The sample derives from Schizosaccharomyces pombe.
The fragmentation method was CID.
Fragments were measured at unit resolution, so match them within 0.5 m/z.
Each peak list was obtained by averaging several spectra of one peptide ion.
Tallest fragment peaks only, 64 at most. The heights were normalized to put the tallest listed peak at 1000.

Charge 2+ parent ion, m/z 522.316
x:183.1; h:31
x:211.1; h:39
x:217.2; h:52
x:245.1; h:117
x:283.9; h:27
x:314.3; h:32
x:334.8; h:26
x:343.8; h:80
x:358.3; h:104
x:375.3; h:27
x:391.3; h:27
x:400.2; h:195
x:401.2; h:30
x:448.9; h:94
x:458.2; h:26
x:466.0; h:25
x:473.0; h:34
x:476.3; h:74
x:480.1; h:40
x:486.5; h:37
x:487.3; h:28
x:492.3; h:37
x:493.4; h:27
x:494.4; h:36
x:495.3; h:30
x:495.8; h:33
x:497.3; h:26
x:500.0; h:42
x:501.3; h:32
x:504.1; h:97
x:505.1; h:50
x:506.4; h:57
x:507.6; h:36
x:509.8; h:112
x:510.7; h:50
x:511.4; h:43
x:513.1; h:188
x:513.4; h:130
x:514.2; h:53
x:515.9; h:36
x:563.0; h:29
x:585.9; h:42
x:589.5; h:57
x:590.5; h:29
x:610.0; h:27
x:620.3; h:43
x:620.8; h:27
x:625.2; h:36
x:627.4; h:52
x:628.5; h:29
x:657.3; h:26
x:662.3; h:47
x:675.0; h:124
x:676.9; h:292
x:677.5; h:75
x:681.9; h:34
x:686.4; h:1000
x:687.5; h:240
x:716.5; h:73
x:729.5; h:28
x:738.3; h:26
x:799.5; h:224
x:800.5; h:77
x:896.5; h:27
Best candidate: FPLPLTLSR (99%)
PTMs: none | Formula: C50H82N12O12 | Calculated mass: 1042.6175 Da | Explained intensity: 49% | Bond coverage: 5 of 8 | Protein match: Uncharacterized protein C1734.10c (SPBC1734.10c, O74751) | Taxon: Schizosaccharomyces pombe | Residues whose order the peaks leave open: P4-L5, L7-R9
Fragment assignments:
686.4 → y_6
687.5 → y_6 M+1
799.5 → y_7
400.2 → y_7^2
513.1 → parent-H2O^2
245.1 → b_2
358.3 → b_3
448.9 → y_8^2
800.5 → y_7 M+1
476.3 → y_4
217.2 → a_2
375.3 → y_3
896.5 → y_8